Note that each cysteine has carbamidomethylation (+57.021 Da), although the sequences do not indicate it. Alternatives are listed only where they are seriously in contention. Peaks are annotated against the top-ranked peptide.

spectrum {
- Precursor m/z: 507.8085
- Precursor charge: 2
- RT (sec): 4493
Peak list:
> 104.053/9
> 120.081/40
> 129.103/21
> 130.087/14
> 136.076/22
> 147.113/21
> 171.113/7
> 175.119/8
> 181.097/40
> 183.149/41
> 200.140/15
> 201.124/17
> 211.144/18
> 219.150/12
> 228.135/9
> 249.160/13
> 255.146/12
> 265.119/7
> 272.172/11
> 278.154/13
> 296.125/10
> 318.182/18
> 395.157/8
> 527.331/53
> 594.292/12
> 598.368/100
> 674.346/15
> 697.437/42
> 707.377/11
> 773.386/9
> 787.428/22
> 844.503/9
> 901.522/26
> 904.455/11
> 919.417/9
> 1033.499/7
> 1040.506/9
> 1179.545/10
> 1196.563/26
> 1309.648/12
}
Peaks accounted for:
  175.119 y1 +R
  272.172 y2 +P
  527.331 y5 +GVV
  598.368 y6 +A
  697.437 y7 +V
  844.503 y8 +F
  901.522 y9 +G
  171.113 b2 +LG
  318.182 b3 +F
  255.146 y2-NH3
  228.135 internal VAG
  120.081 imm F
Likeliest peptide: LGFVAGVVPR 99%
PTMs: none
Monoisotopic mass: 1013.6022 Da
Precursor mass error: +0.2 ppm
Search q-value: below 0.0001
Stretches of unproven order: G6-V8

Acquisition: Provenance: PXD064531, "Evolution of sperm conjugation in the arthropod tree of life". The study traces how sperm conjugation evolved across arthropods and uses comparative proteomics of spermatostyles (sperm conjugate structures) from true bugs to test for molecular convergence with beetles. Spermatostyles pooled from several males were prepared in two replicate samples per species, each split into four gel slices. Sample conditions: organism: Cuerna striata; material: spermatostyles (pooled from several males); extract: SDS-PAGE gel slice, in-gel tryptic digest; fraction: gel slice 2. The digestion used trypsin. Run on Orbitrap Fusion Lumos.